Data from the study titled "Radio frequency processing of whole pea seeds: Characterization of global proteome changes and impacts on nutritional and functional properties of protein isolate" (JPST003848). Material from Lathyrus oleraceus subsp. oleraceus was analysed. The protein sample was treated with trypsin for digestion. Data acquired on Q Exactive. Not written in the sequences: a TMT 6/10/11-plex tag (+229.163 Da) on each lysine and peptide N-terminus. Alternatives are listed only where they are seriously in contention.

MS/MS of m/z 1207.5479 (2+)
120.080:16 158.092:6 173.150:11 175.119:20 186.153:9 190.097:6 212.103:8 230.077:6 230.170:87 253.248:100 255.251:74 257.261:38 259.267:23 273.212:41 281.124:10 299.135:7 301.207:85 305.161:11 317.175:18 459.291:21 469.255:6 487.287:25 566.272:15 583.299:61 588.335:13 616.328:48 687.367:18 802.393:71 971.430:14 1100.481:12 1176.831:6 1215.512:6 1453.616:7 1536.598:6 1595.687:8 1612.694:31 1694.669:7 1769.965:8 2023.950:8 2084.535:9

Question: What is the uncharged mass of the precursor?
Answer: Neutral mass = 2 × (m/z − 1.00728) = 2413.081 Da.

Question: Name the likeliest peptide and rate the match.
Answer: AWEADPNSVDESWDNFFR (0.99)

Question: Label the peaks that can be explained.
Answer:
m/z 120.08: F immonium
m/z 158.09: y(1)-NH3
m/z 175.12: y(1)
m/z 212.10: internal-PN
m/z 230.08: internal-DN
m/z 230.17: cleaved tag
m/z 273.21: a(1)
m/z 281.12: internal-PNS-H2O
m/z 299.14: internal-PNS
m/z 301.21: b(1)
m/z 305.16: y(2)-NH3
m/z 459.29: a(2)
m/z 469.26: y(3)
m/z 487.29: b(2)
m/z 566.27: y(4)-NH3
m/z 583.30: y(4)
m/z 588.34: a(3)
m/z 616.33: b(3)
m/z 687.37: b(4)
m/z 802.39: b(5)
m/z 971.43: y(7)
m/z 1100.48: y(8)
m/z 1215.51: y(9)
m/z 1595.69: y(13)-NH3
m/z 1612.69: y(13)

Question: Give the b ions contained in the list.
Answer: b1, b2, b3, b4 and b5.

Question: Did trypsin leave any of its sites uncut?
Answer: No missed sites.

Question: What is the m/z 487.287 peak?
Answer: m/z 487.287 is b(2): the first 2 residues (AW), charge 1+.

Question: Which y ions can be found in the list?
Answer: y1, y3, y4, y7, y8, y9 and y13.